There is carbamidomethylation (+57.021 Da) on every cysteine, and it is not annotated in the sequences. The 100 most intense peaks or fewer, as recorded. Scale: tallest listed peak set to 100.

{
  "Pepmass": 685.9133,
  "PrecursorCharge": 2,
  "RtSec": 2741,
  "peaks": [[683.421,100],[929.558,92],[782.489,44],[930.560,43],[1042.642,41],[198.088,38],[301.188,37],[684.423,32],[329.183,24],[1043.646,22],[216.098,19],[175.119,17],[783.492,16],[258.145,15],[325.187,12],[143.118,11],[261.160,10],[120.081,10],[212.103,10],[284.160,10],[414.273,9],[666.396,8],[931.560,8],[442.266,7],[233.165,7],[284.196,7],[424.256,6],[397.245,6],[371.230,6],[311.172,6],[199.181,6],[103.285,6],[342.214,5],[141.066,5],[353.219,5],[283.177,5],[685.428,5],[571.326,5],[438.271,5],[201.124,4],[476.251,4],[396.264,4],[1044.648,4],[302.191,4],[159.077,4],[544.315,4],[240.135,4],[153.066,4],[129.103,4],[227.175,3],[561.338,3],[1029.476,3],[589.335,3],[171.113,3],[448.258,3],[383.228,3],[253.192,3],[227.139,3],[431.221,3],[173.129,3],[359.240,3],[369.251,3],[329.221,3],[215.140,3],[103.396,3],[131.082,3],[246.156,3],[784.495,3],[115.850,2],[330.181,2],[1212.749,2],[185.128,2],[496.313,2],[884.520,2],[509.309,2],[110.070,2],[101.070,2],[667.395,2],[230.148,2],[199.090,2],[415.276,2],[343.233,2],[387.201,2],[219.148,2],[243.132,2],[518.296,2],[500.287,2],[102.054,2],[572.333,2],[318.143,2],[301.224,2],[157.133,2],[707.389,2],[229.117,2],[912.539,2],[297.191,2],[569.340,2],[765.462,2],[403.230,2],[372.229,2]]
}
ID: ASGLLFVPNILAR - near certain
Calculated mass: 1369.8082 Da; Precursor mass error: +2.8 ppm; Share of listed intensity explained: 85%; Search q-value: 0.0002; Measured neutral mass: 1369.812 Da; Stretches of unproven order: A1-S2, P8-I10
Peak annotations:
ion	m/z
F immonium	120.081
a2	131.082
b2-H2O	141.066
int. GL-CO	143.118
int. LA-CO	157.133
b2	159.077
int. GL	171.113
y1	175.119
int. LA	185.128
b3-H2O	198.088
b3-H2O 13C	199.090
int. LL-CO	199.181
int. PN	212.103
b3	216.098
int. LL	227.175
int. LF-CO	233.165
int. SGL-H2O	240.135
y2	246.156
int. SGL	258.145
int. LF	261.160
int. GLL	284.196
a4	301.188
a4 13C	302.191
b4-H2O	311.172
int. PNI	325.187
b4	329.183
y6++	342.214
y3	359.240
int. SGLL	371.230
a5	414.273
a5 13C	415.276
b5-H2O	424.256
int. PNIL	438.271
b5	442.266
int. PNILA	509.309
a6	561.338
y5-NH3	569.340
b6-H2O	571.326
b6-H2O 13C	572.333
b6	589.335
y6-NH3	666.396
y6-NH3 13C	667.395
y6	683.421
y6 13C	684.423
y6 13C2	685.428
y7-NH3	765.462
y7	782.489
y7 13C	783.492
y7 13C2	784.495
y8-NH3	912.539
y8	929.558
y8 13C	930.560
y8 13C2	931.560
y9	1042.642
y9 13C	1043.646
y9 13C2	1044.648
y11	1212.749

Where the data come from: The sample was obtained from Sus scrofa domesticus. Recorded for this sample: material: decellularized heart extracellular matrix hydrogel. Protease for the digest: trypsin. Instrument: Q Exactive HF (fragmentation by HCD).